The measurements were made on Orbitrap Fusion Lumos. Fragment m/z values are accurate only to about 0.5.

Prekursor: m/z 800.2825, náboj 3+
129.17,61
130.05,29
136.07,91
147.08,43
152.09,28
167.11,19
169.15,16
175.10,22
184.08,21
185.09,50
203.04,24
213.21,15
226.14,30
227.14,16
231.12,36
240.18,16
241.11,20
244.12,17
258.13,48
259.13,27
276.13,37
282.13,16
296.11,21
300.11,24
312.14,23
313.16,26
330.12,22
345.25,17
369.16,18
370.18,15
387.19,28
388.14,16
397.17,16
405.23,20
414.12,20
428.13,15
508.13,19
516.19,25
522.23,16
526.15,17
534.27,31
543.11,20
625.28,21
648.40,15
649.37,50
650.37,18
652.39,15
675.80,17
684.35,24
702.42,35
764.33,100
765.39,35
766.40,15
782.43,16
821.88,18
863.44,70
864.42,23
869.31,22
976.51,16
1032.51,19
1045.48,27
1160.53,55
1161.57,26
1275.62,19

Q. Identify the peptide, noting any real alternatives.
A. DDS(+79.97)NEEENKDS(+79.97)LVDDEEEK - 99%

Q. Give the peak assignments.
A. y1-H2O at 129.17; y1 at 147.08; a2 or y3^2+ at 203.04; b2 at 231.12; y2 at 276.13; b3-H3PO4 at 300.11; y3-H2O at 387.19; y3 at 405.23; b4-H3PO4 at 414.12; y4-H2O at 516.19; b9-H3PO4^2+ at 522.23; y4 at 534.27; b5-H3PO4 at 543.11; y5 at 649.37; y5 13C at 650.37; y6 at 764.33; y6 13C at 765.39; y7 at 863.44; y7 13C at 864.42; y8 at 976.51; y9-H3PO4 at 1045.48

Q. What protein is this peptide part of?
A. Thioredoxin-related transmembrane protein 4 (Tmx4, Q8C0L0), residues 245 to 263.

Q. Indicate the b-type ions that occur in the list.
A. b2.

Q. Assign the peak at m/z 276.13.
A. m/z 276.13 is assigned as y2, that is, the last 2 residues (EK), charge 1+.